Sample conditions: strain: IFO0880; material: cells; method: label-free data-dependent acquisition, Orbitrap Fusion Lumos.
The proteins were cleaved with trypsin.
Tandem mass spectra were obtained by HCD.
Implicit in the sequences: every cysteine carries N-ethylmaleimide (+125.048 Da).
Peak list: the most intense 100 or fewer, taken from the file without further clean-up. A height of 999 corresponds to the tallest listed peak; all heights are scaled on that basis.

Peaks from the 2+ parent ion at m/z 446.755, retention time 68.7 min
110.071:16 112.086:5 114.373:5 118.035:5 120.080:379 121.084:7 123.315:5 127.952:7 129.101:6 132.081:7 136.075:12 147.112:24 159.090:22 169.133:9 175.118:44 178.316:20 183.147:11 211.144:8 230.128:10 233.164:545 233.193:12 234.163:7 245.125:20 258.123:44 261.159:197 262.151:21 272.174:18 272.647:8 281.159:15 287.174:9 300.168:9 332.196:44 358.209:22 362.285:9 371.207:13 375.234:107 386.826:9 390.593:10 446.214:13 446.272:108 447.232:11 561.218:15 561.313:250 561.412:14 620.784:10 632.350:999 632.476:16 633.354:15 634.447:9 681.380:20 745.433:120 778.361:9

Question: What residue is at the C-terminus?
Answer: It is arginine (R).

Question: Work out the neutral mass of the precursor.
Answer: 891.495 Da, the result of (m/z minus 1.00728) times 2.

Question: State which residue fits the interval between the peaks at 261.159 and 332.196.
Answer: The spacing comes out at 71.037. That corresponds to alanine (A), residue mass 71.037.

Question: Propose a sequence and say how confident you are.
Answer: FLAWLSR [almost certain]

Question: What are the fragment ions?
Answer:
R-NH3 immonium 112.086
F immonium 120.080
F immonium isotope 121.084
W immonium 159.090
y1+ 175.118
int. AW-CO 230.128
a2+ 233.164
y2-NH3+ 245.125
int. AW 258.123
b2+ 261.159
y2+ 262.151
int. WL-CO 272.174
y4-NH3++ 272.647
y4++ 281.159
int. WL 300.168
b3+ 332.196
y3-NH3+ 358.209
int. LAW 371.207
y3+ 375.234
y4+ 561.313
y5+ 632.350
y5+ isotope 633.354
y6+ 745.433

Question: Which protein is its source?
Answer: BY PROTMAP: gi|342321017|gb|EGU12955.1| Proteophosphoglycan ppg4 [Rhodotorula glutinis ATCC 204091] (FGENESH: predicted gene_5.505, A0A0K3CBH1, Rhodotorula toruloides), residues 182 to 188; number of other genes with the same peptide: 2.